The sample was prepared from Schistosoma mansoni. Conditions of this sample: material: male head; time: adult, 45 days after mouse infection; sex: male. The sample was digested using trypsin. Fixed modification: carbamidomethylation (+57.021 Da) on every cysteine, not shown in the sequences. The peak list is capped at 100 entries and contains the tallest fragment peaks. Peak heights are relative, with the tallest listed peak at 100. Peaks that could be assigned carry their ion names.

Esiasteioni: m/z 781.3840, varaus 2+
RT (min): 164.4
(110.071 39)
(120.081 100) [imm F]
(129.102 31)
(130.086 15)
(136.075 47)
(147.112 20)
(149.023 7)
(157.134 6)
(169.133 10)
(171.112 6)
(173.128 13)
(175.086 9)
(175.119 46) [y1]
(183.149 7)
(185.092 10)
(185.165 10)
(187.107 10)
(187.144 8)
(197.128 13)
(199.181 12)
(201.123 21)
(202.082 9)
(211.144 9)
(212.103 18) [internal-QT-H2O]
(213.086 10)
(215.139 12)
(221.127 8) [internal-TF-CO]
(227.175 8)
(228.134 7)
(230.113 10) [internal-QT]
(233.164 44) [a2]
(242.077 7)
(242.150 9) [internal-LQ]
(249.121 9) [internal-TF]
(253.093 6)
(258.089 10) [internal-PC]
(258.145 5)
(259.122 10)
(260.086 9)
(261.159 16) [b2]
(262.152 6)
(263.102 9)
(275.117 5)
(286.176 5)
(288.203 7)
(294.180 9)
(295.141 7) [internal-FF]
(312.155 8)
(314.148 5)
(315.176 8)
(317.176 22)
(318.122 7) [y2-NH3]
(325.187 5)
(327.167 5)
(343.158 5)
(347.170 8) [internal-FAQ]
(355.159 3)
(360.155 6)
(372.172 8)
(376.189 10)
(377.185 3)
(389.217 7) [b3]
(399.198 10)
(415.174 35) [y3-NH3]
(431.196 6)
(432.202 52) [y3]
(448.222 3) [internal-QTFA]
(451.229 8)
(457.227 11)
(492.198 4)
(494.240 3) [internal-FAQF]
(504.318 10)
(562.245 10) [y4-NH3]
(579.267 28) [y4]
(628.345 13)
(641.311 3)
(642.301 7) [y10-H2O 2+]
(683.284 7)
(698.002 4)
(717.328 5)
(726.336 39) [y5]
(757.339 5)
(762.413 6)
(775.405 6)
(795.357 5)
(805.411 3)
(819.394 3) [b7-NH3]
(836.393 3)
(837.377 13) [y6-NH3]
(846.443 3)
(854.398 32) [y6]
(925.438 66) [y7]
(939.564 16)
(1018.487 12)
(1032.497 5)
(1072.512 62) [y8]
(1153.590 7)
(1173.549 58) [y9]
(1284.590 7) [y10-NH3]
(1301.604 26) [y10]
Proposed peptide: FLQTFAQFFPCR (0.99)
Modifications: only the fixed ones
Elemental formula: C75H104N18O17S
Precursor error: -0.8 ppm
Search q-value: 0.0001
Source protein: Sulfhydryl oxidase (A0A3Q0KJX9)
Residues: 89-100
Precursor neutral mass: 1560.753 Da
Order taken from the database: F1-L2, P10-C11